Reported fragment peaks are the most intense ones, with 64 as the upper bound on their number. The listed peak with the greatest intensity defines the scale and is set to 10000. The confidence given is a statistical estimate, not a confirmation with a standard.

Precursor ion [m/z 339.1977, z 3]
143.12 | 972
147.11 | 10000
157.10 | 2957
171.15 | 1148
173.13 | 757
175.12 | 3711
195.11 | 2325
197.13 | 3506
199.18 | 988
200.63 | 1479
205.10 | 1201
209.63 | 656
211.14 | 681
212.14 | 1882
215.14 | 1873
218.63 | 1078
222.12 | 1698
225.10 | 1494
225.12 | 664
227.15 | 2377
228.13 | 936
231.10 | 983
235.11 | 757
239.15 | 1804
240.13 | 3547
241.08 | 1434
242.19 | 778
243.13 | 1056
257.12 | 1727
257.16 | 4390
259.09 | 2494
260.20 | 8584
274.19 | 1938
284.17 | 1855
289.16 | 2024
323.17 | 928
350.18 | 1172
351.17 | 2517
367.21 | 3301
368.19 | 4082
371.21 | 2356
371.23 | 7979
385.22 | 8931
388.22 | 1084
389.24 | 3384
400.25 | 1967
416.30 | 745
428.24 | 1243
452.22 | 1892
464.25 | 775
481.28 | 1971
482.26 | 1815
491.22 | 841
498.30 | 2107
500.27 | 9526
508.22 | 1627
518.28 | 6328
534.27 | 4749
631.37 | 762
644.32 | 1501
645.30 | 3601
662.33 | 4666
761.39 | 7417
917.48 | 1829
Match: KQQLEELK (likely) / KQQIEELK (unlikely)
Leucine and isoleucine cannot be told apart here.
Measured neutral mass: 1014.571 Da
Fragment assignments, taking the likeliest candidate:
143.12 | 972 "none"
147.11 | 10000 "y1"
157.10 | 2957 "none"
171.15 | 1148 "none"
173.13 | 757 "none"
175.12 | 3711 "none"
195.11 | 2325 "none"
197.13 | 3506 "none"
199.18 | 988 "none"
200.63 | 1479 "none"
205.10 | 1201 "none"
209.63 | 656 "none"
211.14 | 681 "none"
212.14 | 1882 "none"
215.14 | 1873 "int(LE-CO)"
218.63 | 1078 "none"
222.12 | 1698 "none"
225.10 | 1494 "none"
225.12 | 664 "int(LE-H2O)"
227.15 | 2377 "none"
228.13 | 936 "none"
231.10 | 983 "int(EE-CO)"
235.11 | 757 "none"
239.15 | 1804 "b2-H2O"
240.13 | 3547 "b2-NH3"
241.08 | 1434 "int(EE-H2O)"
242.19 | 778 "y2-H2O"
243.13 | 1056 "int(LE)"
257.12 | 1727 "int(QQ)"
257.16 | 4390 "b2"
259.09 | 2494 "int(EE)"
260.20 | 8584 "y2"
274.19 | 1938 "none"
284.17 | 1855 "none"
289.16 | 2024 "none"
323.17 | 928 "none"
350.18 | 1172 "none"
351.17 | 2517 "none"
367.21 | 3301 "b3-H2O"
368.19 | 4082 "b3-NH3"
371.21 | 2356 "none"
371.23 | 7979 "y3-H2O"
385.22 | 8931 "b3"
388.22 | 1084 "none"
389.24 | 3384 "y3"
400.25 | 1967 "none"
416.30 | 745 "none"
428.24 | 1243 "none"
452.22 | 1892 "none"
464.25 | 775 "none"
481.28 | 1971 "b4-NH3"
482.26 | 1815 "none"
491.22 | 841 "none"
498.30 | 2107 "b4"
500.27 | 9526 "y4-H2O"
508.22 | 1627 "none"
518.28 | 6328 "y4"
534.27 | 4749 "none"
631.37 | 762 "y5"
644.32 | 1501 "none"
645.30 | 3601 "none"
662.33 | 4666 "none"
761.39 | 7417 "none"
917.48 | 1829 "none"

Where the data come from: Biological source: Mus musculus. The sample: material: RNA pull-down eluate from differentiated neuronal cell lysate; extract: desthiobiotinylated RNA affinity purification. Digestion protease: trypsin. Spectrometer: Q Exactive HF. Fragments with a clear isotope pattern were recalculated as singly charged ions.